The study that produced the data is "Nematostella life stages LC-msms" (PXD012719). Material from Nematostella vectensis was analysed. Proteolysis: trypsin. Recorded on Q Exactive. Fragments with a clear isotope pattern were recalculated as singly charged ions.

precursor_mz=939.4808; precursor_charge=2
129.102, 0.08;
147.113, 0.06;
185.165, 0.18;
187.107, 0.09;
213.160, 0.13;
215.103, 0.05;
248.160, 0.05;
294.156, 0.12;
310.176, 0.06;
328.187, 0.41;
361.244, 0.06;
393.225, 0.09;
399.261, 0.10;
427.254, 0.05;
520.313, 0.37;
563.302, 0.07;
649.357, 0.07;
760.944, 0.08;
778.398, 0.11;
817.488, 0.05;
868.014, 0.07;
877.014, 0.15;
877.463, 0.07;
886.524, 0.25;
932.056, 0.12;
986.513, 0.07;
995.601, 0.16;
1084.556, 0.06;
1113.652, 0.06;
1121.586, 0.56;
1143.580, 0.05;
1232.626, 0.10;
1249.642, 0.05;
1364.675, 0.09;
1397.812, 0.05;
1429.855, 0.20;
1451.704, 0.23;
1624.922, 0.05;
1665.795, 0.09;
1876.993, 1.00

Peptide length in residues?
16 amino acid residues.

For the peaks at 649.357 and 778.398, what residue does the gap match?
Observed difference: 129.041. Matching residue: glutamate (E). Residue mass: 129.043.

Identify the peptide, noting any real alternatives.
IVDVSDQPFVEEPLYK [very high]

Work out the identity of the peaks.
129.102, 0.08 y1-H2O;
147.113, 0.06 y1;
185.165, 0.18 a2;
187.107, 0.09 int(VS);
213.160, 0.13 b2;
215.103, 0.05 int(VD);
248.160, 0.05 unknown;
294.156, 0.12 unknown;
310.176, 0.06 y2;
328.187, 0.41 b3;
361.244, 0.06 unknown;
393.225, 0.09 unknown;
399.261, 0.10 a4;
427.254, 0.05 b4;
520.313, 0.37 y4;
563.302, 0.07 unknown;
649.357, 0.07 y5;
760.944, 0.08 unknown;
778.398, 0.11 y6;
817.488, 0.05 unknown;
868.014, 0.07 unknown;
877.014, 0.15 unknown;
877.463, 0.07 y7;
886.524, 0.25 unknown;
932.056, 0.12 unknown;
986.513, 0.07 unknown;
995.601, 0.16 unknown;
1084.556, 0.06 unknown;
1113.652, 0.06 unknown;
1121.586, 0.56 y9;
1143.580, 0.05 unknown;
1232.626, 0.10 y10-NH3;
1249.642, 0.05 y10;
1364.675, 0.09 y11;
1397.812, 0.05 unknown;
1429.855, 0.20 unknown;
1451.704, 0.23 y12;
1624.922, 0.05 unknown;
1665.795, 0.09 y14;
1876.993, 1.00 unknown

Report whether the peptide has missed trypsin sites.
The peptide contains none.

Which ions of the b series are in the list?
b2, b3 and b4.

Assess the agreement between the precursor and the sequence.
Calculation gives m/z 939.4802, hence an error of +0.6 ppm.